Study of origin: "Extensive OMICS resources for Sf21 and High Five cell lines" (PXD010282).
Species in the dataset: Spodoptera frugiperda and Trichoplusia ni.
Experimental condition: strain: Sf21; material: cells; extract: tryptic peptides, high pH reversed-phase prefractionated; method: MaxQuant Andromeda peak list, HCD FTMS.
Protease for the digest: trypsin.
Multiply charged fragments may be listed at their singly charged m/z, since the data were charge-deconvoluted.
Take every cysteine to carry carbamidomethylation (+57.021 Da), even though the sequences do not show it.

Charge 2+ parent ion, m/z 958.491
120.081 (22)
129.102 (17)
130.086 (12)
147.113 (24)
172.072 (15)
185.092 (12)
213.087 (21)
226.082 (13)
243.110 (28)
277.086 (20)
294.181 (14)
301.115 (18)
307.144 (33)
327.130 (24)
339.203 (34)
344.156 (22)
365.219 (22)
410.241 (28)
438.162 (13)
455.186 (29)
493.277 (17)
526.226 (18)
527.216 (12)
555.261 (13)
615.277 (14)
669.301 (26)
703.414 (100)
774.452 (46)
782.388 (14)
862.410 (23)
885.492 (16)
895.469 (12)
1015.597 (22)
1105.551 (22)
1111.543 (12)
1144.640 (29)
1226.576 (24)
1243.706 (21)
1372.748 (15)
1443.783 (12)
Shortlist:
#1 ETNQAEVELQAPLQAFK (0.99)
Modified residues: none | Elemental formula: C84H134N22O29 | Explained intensity: 67% | Backbone bonds with an ion: 11 of 16 | Precursor neutral mass: 1914.967 Da | Order not shown by the fragments: E1-Q4, L9-Q10, P12-L13
Peak assignments: 147.113 [y1] | 294.181 [y2] | 365.219 [y3] | 493.277 [y4] | 703.414 [y6] | 774.452 [y7] | 1015.597 [y9] | 1144.640 [y10] | 1243.706 [y11] | 1372.748 [y12] | 1443.783 [y13] | 129.102 [y1-H2O] | 130.086 [y1-NH3] | 885.492 [y8-NH3] | 213.087 [b2-H2O] | 327.130 [b3-H2O] | 455.186 [b4-H2O] | 526.226 [b5-H2O] | 243.110 [internal-NQ] | 339.203 [internal-PLQ] | 344.156 [internal-TNQ] | 410.241 [internal-LQAP] | 120.081 [imm F]